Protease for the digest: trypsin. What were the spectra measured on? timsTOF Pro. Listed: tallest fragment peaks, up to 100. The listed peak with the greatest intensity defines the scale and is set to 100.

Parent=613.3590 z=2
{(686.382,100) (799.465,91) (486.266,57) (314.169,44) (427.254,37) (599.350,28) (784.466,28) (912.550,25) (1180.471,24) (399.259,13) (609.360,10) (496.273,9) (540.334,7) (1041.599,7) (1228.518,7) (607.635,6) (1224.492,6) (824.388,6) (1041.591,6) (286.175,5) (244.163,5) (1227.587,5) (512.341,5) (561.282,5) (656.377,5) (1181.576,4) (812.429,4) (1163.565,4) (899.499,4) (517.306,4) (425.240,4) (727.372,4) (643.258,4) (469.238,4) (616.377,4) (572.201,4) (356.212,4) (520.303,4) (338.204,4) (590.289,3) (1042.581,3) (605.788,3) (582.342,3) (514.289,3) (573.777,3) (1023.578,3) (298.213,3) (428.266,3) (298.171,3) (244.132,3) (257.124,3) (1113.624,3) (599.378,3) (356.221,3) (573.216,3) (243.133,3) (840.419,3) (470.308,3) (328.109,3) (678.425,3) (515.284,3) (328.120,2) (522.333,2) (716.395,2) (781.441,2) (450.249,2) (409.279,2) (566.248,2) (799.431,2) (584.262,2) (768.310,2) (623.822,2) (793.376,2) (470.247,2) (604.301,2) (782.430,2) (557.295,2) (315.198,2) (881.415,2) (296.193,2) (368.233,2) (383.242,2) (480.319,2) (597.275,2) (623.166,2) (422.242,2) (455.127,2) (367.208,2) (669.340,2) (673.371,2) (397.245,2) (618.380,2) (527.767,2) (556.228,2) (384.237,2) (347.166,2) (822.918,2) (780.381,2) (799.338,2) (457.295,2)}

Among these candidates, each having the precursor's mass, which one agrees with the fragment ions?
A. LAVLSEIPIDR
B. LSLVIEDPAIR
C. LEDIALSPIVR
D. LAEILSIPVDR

D fits best. Ion types: b and y; matched: 1 for A, 0 for B, 1 for C and 9 for D.

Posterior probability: 0.99
Fragment matches:
243.133 → internal EI
286.175 → a3
314.169 → b3
397.245 → internal SIPV
399.259 → a4
425.240 → internal IPVD
427.254 → b4
469.238 → y4-NH3
486.266 → y4
512.341 → a5
522.333 → b5-H2O
540.334 → b5
599.350 → y5
609.360 → b6-H2O
686.382 → y6
799.465 → y7
912.550 → y8
1023.578 → y9-H2O
1041.591 → y9